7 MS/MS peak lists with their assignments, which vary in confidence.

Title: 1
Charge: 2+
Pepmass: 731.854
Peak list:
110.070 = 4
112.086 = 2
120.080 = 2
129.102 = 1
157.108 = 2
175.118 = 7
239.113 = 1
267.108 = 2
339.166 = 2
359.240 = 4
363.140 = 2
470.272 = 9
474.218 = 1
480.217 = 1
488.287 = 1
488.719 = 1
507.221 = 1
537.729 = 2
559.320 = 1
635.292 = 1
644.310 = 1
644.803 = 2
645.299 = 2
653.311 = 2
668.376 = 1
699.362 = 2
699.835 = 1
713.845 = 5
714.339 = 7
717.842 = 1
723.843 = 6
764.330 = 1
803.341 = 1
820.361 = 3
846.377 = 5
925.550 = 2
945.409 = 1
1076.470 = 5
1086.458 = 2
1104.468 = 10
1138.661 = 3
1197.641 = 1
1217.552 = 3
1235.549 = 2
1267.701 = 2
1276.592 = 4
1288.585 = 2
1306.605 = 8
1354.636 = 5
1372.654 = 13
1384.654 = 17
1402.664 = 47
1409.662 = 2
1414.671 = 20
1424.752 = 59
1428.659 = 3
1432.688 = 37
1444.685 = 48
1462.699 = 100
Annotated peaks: 112.09 imm(R-NH3), 157.11 y1-H2O, 175.12 y1, 359.24 y3, 559.32 y5, 644.80 b12^2, 645.30 y12-NH3^2, 1076.47 a10, 1086.46 b10-H2O, 1104.47 b10, 1217.55 b11, 1288.59 b12, 1306.61 y12, 1462.70 parent
Matches: {"RNTAM[Oxidation]DAQEALAR": 0.40, "anything else": 0.60}

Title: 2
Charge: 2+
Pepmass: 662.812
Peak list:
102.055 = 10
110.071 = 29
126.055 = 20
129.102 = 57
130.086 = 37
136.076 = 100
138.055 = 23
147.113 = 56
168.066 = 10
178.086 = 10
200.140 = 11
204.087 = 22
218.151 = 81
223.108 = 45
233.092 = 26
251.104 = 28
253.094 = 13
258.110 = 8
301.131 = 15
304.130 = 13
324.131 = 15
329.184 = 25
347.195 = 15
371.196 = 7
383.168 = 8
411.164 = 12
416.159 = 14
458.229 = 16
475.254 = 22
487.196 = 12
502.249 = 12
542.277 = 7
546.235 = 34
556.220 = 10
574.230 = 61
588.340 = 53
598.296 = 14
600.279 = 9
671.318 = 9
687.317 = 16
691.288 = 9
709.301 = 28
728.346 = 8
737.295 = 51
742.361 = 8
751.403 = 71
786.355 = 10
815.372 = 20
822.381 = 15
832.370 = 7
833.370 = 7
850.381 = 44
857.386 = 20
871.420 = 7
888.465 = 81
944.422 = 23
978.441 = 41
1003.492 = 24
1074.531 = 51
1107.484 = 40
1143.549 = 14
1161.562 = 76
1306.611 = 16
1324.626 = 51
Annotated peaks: 102.06 imm(E), 110.07 imm(H), 129.10 y1-H2O, 130.09 y1-NH3, 136.08 imm(Y), 147.11 y1, 200.14 y2-H2O, 218.15 y2, 223.11 a2, 233.09 b2-H2O, 251.10 b2, 253.09 internal DH, 258.11 internal QE, 301.13 internal HY, 304.13 b3-H2O, 324.13 internal ADH, 329.18 y3-H2O, 347.20 y3, 371.20 internal LQE, 411.16 internal SADH, 416.16 internal DHY, 458.23 y4-NH3, 475.25 y4, 487.20 internal ADHY, 502.25 y8^2, 542.28 internal HYLQ, 546.24 a5, 556.22 b5-H2O, 574.23 b5, 588.34 y5, 709.30 a6, 737.30 b6, 751.40 y6, 822.38 a7, 832.37 b7-H2O, 833.37 b7-H2O iso1, 850.38 b7, 888.47 y7, 978.44 b8, 1003.49 y8, 1074.53 y9, 1107.48 b9, 1143.55 y10-H2O, 1161.56 y10, 1324.63 parent
Matches: {"YSADHYLQEAK": 0.99}
Calculated mass: 1323.6095 Da | Explained intensity: 85% | Protein's organism: Homo sapiens

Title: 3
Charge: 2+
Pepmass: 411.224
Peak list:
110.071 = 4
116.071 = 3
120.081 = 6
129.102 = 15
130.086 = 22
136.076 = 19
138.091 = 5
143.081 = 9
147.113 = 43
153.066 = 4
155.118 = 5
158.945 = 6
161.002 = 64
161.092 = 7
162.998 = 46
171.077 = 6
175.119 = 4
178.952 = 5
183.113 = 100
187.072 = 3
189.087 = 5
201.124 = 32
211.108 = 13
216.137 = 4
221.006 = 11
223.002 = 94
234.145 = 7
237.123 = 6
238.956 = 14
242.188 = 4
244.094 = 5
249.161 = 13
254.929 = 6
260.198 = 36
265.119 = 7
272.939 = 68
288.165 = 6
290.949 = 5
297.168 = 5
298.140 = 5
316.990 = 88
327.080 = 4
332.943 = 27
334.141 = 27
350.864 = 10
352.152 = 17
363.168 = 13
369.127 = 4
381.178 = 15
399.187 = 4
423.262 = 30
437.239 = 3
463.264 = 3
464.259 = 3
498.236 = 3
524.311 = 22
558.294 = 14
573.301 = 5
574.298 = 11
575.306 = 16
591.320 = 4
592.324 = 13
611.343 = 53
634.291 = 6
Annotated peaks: 129.10 y1-H2O, 130.09 y1-NH3, 136.08 imm(Y), 147.11 y1, 183.11 a2, 211.11 b2, 242.19 y2-H2O, 260.20 y2, 297.17 y5-H2O^2, 298.14 b3, 334.14 internal STY-H2O, 352.15 internal STY, 381.18 b4-H2O, 399.19 b4, 423.26 y3, 524.31 y4, 611.34 y5
Matches: {"E[Dehydrated]VSTYIK": 0.85, "anything else": 0.15}
Calculated mass: 820.4331 Da | Explained intensity: 39%

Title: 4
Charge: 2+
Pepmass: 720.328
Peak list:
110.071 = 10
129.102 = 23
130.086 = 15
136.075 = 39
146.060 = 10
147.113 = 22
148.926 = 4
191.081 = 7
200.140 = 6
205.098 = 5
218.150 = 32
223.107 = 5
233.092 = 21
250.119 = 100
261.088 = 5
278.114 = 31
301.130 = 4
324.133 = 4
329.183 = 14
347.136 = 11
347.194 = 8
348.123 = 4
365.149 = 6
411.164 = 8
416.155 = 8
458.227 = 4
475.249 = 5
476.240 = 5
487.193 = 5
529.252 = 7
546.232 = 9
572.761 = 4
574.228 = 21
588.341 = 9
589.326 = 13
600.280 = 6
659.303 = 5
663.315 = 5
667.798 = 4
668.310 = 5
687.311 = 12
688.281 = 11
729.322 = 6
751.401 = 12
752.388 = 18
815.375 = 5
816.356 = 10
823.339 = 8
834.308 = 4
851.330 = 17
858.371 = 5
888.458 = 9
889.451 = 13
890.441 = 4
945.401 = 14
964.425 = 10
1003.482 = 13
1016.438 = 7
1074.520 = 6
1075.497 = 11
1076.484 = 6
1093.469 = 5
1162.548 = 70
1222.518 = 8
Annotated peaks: 110.07 imm(H), 129.10 y1-H2O, 130.09 y1-NH3, 136.08 imm(Y), 147.11 y1, 200.14 y2-H2O, 218.15 y2, 250.12 a2, 261.09 b2-NH3, 278.11 b2, 301.13 internal HY, 324.13 internal ADH, 329.18 y3-H2O, 347.14 b3-H2O, 347.19 y3, 348.12 b3-NH3, 365.15 b3, 411.16 internal SADH, 458.23 y4-H2O, 476.24 y4, 529.25 y9-H2O^2, 572.76 y10-H2O^2, 589.33 y5, 663.32 y11^2, 688.28 b6, 752.39 y6, 823.34 a7, 834.31 b7-NH3, 851.33 b7, 889.45 y7, 964.43 b8, 1075.50 y9, 1093.47 b9, 1162.55 y10, 1222.52 b10
Matches: {"NYSADHYLQ[Deamidated]EAK": 0.99}
Calculated mass: 1438.6365 Da | Explained intensity: 70% | Protein's organism: Homo sapiens

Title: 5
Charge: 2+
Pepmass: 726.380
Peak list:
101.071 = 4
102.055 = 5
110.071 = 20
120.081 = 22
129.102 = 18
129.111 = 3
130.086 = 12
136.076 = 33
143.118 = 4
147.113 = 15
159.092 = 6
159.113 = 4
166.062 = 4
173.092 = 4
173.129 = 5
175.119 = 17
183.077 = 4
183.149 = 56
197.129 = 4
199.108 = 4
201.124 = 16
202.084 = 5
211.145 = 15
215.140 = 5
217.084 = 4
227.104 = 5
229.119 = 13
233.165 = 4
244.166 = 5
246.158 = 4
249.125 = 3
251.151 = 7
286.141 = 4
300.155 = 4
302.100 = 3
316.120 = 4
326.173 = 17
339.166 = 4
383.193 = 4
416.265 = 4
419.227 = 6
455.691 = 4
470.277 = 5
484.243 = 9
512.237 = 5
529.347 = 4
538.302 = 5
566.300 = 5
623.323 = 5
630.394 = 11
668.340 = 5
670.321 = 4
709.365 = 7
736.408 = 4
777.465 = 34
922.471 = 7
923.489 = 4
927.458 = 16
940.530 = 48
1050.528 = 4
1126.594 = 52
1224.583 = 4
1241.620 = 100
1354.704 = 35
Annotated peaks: 101.07 imm(Q), 102.06 imm(E), 120.08 imm(F), 136.08 imm(Y), 175.12 y1, 183.15 a2, 197.13 internal TL-H2O, 201.12 internal LD-CO, 211.15 b2, 215.14 internal TL, 229.12 internal LD, 249.13 internal FT, 286.14 internal LDG, 302.10 internal DGE, 326.17 b3, 383.19 b4, 416.27 y3, 484.24 a5, 512.24 b5, 529.35 y4, 630.39 y5, 777.47 y6, 940.53 y7, 1126.59 y9, 1224.58 y10-NH3, 1241.62 y10, 1354.70 y11
Matches: {"PLDGEYFTLQIR": 0.99}
Calculated mass: 1450.7456 Da | Explained intensity: 70% | Protein's organism: Homo sapiens

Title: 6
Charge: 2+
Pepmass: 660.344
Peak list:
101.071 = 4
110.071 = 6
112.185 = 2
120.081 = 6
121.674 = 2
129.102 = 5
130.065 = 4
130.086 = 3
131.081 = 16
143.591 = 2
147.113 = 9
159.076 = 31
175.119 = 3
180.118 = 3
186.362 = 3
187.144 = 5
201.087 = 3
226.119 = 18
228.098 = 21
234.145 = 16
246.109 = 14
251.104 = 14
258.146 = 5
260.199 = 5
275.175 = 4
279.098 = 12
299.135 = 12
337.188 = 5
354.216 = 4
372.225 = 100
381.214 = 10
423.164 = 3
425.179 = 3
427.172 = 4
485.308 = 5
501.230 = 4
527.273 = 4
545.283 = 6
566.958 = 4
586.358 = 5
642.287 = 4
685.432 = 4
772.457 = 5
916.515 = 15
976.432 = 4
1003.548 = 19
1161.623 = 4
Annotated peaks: 101.07 imm(Q), 129.10 y1-H2O, 130.09 y1-NH3, 131.08 a2, 147.11 y1, 159.08 b2, 226.12 internal PQ, 228.10 b3-H2O, 246.11 b3, 258.15 y2-NH3, 275.18 y2, 299.14 b4-H2O, 354.22 y3-H2O, 372.23 y3, 485.31 y4, 586.36 y5, 685.43 y6, 772.46 y7, 916.52 y9, 1003.55 y10, 1161.62 y12
Matches: {"SASASGSSVTIPQK": 0.99}
Calculated mass: 1318.6729 Da | Explained intensity: 69% | Protein's organism: Homo sapiens

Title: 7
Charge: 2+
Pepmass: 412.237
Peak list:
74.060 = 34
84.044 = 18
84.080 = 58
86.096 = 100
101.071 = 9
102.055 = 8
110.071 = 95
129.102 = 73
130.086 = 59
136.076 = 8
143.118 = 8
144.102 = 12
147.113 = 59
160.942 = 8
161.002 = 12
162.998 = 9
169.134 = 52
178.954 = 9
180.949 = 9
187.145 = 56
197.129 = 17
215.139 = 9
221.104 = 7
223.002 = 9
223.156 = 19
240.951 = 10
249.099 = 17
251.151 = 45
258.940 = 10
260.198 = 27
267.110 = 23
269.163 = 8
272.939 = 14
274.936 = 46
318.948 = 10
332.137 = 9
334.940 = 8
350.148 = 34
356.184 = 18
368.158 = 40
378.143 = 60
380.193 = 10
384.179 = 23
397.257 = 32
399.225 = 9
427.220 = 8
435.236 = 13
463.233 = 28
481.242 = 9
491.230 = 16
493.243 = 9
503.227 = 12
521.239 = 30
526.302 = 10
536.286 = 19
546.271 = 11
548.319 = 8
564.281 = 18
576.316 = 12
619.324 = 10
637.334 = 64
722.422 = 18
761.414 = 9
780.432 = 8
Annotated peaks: 74.06 a1, 84.04 imm(E-H2O), 84.08 imm(K-NH3), 86.10 imm(L/I), 102.06 imm(E), 110.07 imm(H), 129.10 y1-H2O, 130.09 y1-NH3, 147.11 y1, 187.15 a2, 197.13 b2-H2O, 215.14 b2, 260.20 y2, 332.14 internal T[Dehydrated]EH-H2O, 350.15 internal T[Dehydrated]EH, 380.19 internal EHL, 397.26 y3, 399.23 a4, 427.22 b4, 463.23 internal LT[Dehydrated]EH, 526.30 y4, 536.29 a5, 546.27 b5-H2O, 564.28 b5, 722.42 y6
Matches: {"TLT[Dehydrated]EHLK": 0.70, "T[Dehydrated]LTEHLK": 0.10, "TLTE[Dehydrated]HLK": 0.05}
These differ only in where the modification sits.
Protein's organism: Homo sapiens

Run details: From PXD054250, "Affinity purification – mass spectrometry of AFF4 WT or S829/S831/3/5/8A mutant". Sample species: Homo sapiens. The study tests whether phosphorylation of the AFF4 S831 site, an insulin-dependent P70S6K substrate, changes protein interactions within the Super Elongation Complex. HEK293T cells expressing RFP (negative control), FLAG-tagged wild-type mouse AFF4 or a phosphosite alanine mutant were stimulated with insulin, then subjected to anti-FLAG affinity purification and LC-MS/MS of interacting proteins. Digest: trypsin. Analysis was carried out on Orbitrap Fusion Lumos. Charge deconvolution was applied to those fragments whose charge was readable.